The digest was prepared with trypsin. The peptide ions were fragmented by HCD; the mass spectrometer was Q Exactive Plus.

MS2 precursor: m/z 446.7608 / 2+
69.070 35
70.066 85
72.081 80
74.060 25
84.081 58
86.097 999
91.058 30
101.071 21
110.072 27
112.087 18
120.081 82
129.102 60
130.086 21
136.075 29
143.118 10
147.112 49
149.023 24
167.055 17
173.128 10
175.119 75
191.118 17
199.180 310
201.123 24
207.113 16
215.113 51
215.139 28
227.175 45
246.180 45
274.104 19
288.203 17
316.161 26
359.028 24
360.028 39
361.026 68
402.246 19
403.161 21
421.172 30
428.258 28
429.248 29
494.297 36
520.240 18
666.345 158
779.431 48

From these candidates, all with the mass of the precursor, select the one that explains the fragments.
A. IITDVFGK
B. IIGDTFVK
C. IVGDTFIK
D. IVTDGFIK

It is B, IIGDTFVK.

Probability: 99%
Labelled peaks: 72.08 (imm. V) | 74.06 (imm. T) | 84.08 (imm. K-NH3) | 86.10 (imm. L/I) | 120.08 (imm. F) | 129.10 (y1-H2O) | 130.09 (y1-NH3) | 147.11 (y1) | 199.18 (a2) | 227.18 (b2) | 246.18 (y2) | 274.10 (GDT internal) | 421.17 (GDTF internal) | 494.30 (y4) | 666.35 (y6) | 779.43 (y7)